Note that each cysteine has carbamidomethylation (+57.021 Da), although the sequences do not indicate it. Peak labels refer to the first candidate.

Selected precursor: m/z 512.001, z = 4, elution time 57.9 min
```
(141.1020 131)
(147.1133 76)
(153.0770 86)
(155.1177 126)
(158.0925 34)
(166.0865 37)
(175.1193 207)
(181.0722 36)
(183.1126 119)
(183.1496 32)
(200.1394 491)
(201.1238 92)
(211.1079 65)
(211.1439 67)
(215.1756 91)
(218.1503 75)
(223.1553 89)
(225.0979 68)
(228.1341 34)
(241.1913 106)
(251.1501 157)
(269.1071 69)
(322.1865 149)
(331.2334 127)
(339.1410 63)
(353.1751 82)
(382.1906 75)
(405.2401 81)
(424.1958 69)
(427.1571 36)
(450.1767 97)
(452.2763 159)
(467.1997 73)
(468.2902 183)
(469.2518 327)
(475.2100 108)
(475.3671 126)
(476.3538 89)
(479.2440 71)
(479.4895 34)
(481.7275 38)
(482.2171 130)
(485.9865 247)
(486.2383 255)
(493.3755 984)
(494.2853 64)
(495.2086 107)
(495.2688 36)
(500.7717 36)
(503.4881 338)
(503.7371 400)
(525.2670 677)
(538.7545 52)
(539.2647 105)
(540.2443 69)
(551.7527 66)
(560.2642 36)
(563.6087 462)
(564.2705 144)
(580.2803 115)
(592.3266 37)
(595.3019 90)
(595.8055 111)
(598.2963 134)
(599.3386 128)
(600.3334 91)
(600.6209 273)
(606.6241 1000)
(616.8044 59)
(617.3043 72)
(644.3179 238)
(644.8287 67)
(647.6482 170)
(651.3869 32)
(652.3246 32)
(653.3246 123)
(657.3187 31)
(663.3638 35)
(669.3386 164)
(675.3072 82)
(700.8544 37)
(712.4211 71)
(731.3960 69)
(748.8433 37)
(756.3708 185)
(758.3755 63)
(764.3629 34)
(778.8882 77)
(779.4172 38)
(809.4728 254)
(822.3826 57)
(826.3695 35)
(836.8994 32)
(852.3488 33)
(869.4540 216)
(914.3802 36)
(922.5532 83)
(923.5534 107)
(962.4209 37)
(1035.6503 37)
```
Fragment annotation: 175.1193 = y1 +R, 322.1865 = y2 +F, 469.2518 = y3 +F, 598.2963 = y4 +E, 669.3386 = y5 +A, 756.3708 = y6 +S, 869.4540 = y7 +I, 652.3246 = y10++ +YRD, 525.2670 = y13+++ +GGR, 563.6087 = y14+++ +D, 606.6241 = y15+++ +E, 644.3179 = y16+++ +I, 228.1341 = b2 +NI, 158.0925 = y1-NH3, 580.2803 = y4-H2O, 778.8882 = y13-NH3++, 211.1079 = b2-NH3, 200.1394 = a2
Match: NIEDGGRYRDISAEFFR
Match confidence: 0.99
Other possibilities: -
Molecular formula: C89H133N27O29; Calculated monoisotopic mass: 2043.9763 Da; Explained intensity: 35%; Protein match: E3 ubiquitin-protein ligase Topors (TOPORS, Q9NS56); Protein positions: 271-287; Organism: Homo sapiens; Order not fixed by the main ion series: G5-R7, Y8-D10

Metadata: Origin (species): Homo sapiens. Recorded for this sample: strain: U2OS; treatment: untreated; time: 0 h; extract: His10-SUMO-2 conjugate purification (denaturing). Enzymatic digestion was performed using trypsin. Fragmentation by HCD.